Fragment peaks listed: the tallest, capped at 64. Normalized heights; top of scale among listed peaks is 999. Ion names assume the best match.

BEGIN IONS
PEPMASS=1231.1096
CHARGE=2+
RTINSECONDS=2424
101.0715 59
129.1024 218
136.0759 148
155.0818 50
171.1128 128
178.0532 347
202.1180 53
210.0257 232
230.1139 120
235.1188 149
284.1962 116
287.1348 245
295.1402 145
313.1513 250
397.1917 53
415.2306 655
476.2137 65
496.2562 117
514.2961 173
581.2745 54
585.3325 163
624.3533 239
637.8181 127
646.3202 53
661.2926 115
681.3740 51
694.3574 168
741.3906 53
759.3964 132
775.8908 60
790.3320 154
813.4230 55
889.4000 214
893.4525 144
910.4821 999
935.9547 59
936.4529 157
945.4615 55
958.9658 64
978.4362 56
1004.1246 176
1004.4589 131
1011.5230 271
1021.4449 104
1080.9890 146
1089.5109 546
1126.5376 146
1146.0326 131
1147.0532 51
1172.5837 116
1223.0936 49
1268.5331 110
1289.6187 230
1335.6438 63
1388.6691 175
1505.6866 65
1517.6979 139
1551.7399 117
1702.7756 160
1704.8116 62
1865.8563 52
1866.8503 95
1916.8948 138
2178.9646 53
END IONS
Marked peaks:
230.1139  y2 +PN
287.1348  y3 +G
415.2306  y4 +K
514.2961  y5 +V
585.3325  y6 +A
813.4230  y8 +PM
910.4821  y9 +P
1011.5230  y10 +T
1126.5376  y11 +D
1289.6187  y12 +Y
1388.6691  y13 +V
1865.8563  y17
1089.5109  y20 2+ +PSQ
1146.0326  y21 2+ +L
171.1128  b2 +GL
284.1962  b3 +L
759.3964  b7
1172.5837  b11
1335.6438  b12 +Y
1551.7399  b14 +DT
893.4525  y9-NH3
1080.9890  y20-NH3 2+
741.3906  b7-H2O
155.0818  GP internal
295.1402  PSQ-H2O internal
313.1513  PSQ internal
397.1917  PPMA internal
476.2137  PSQY internal
496.2562  PPMAV internal
624.3533  PPMAVK internal
661.2926  PSQYGQ internal
101.0715  imm. Q
136.0759  imm. Y
1866.8503  y17 isotope
Best match: GLLPSQYGQEVYDTPPMAVKGPN - confident, 99%
PTMs: none
Precursor error: +2.1 ppm
Protein: Breast cancer anti-estrogen resistance protein 1 (BCAR1, P56945)
Position in protein: 256-278
Protein's organism: Homo sapiens
Order taken from the database: G1-L2, P4-Q6, G8-E10, P16-M17, P22-N23

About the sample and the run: Sample species: Homo sapiens. Experimental condition: strain: HUVEC; material: endothelial cell lysate immunoprecipitate; treatment: VEGF; time: 60 min; method: nanoLC-MS/MS Q Exactive, label-free DDA. Peptide fragmentation: HCD.